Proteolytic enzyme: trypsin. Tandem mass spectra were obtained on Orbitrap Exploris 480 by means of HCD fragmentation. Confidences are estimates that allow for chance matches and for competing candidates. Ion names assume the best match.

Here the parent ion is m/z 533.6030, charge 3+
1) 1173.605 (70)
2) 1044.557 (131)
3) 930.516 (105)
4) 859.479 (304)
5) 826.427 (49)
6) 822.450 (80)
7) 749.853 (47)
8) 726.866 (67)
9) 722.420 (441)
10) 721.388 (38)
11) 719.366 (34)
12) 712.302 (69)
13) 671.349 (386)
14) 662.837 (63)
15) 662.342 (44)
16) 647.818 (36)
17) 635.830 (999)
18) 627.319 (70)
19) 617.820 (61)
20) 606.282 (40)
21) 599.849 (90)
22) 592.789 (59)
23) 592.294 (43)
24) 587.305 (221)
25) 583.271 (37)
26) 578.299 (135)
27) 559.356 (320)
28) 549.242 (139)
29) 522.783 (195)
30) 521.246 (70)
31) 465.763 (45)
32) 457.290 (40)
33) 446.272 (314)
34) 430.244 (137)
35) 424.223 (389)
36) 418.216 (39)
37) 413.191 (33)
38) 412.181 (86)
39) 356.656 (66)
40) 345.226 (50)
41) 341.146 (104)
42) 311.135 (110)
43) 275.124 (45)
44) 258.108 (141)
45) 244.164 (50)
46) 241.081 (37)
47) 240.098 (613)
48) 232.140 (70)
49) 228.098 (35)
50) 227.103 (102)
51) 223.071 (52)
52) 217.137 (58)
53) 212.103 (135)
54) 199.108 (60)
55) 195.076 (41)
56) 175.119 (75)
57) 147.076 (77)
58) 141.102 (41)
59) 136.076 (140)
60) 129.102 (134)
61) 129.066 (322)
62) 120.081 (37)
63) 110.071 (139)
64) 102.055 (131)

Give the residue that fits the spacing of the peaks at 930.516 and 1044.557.
The distance between the peaks is 114.041, which fits the residue mass of asparagine (N), 114.043.

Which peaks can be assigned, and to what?
mz,ion
175.119,y1
232.140,y2
345.226,y3
446.272,y4
559.356,y5
722.420,y6
859.479,y7
430.244,y7^2
930.516,y8
465.763,y8^2
1044.557,y9
522.783,y9^2
1173.605,y10
587.305,y10^2
635.830,y11^2
424.223,y11^3
671.349,y12^2
258.108,b2
578.299,y10-H2O^2
627.319,y11-NH3^2
662.342,y12-H2O^2
662.837,y12-NH3^2
726.866,y13-NH3^2
240.098,b2-H2O
241.081,b2-NH3
311.135,b3-H2O
102.055,a1
199.108,int PE-CO
227.103,int PE
341.146,int PEN
412.181,int APEN
549.242,int PENAH
712.302,int PENAHY
110.071,immonium H
136.076,immonium Y

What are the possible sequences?
EQAPENAHYITIGR [very strong, 99%]